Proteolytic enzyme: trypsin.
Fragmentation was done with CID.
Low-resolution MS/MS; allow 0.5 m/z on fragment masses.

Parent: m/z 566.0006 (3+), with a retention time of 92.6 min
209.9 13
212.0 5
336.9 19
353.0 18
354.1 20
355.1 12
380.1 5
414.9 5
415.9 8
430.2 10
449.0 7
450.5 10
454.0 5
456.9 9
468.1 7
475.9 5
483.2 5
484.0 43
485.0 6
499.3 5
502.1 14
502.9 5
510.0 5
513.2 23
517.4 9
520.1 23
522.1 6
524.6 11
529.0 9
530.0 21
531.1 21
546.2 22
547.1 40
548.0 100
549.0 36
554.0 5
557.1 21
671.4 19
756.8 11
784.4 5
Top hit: AIVDSIVTLIGAIPDAK
Certainty: high
Modified residues: none; Formula: C77H134N18O24; Precursor error: -1.1 ppm; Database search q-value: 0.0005; Neutral mass: 1694.980 Da
Annotation: 430.2: y4; 456.9: b9^2; 513.2: b10^2; 671.4: y7; 756.8: y15^2; 784.4: y8